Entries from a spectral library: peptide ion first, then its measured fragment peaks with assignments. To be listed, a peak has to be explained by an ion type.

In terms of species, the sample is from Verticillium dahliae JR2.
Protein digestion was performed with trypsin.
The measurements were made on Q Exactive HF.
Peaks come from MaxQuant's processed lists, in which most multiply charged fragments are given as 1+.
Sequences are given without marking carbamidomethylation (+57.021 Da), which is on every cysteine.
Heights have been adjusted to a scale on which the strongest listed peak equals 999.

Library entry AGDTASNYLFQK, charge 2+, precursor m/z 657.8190
mz=101.071 int=150 a2
mz=120.081 int=135 imm(F)
mz=129.066 int=347 b2
mz=129.102 int=222 y1-H2O
mz=130.087 int=212 y1-NH3
mz=136.076 int=82 imm(Y)
mz=145.097 int=154 int. TA-CO
mz=147.113 int=376 y1
mz=155.082 int=105 int. TA-H2O
mz=159.076 int=44 int. AS
mz=173.056 int=18 int. GD
mz=173.092 int=175 int. TA
mz=189.087 int=153 int. DT-CO
mz=199.072 int=147 int. DT-H2O
mz=202.082 int=69 int. SN
mz=216.098 int=39 a3
mz=217.082 int=237 int. DT
mz=244.093 int=521 b3
mz=256.093 int=156 int. GDT-H2O
mz=257.161 int=188 y2-H2O
mz=258.145 int=350 y2-NH3
mz=274.103 int=181 int. GDT
mz=275.171 int=301 y2
mz=276.135 int=169 int. FQ
mz=317.145 int=55 a4
mz=327.130 int=294 b4-H2O
mz=345.140 int=286 b4
mz=365.146 int=180 int. SNY
mz=391.200 int=72 int. NYL
mz=398.166 int=131 b5-H2O
mz=416.175 int=122 b5
mz=422.240 int=792 y3
mz=436.183 int=39 int. ASNY
mz=450.234 int=32 y7++
mz=478.230 int=101 int. SNYL
mz=485.199 int=17 b6-H2O
mz=527.274 int=64 y9-H2O++
mz=535.324 int=303 y4
mz=698.390 int=245 y5
mz=795.398 int=17 y6-NH3
mz=812.433 int=245 y6
mz=882.442 int=63 y7-NH3
mz=899.463 int=999 y7
mz=952.485 int=18 y8-H2O
mz=953.476 int=51 y8-NH3
mz=970.502 int=544 y8
mz=1071.550 int=184 y9
Confidence: almost certain, 99%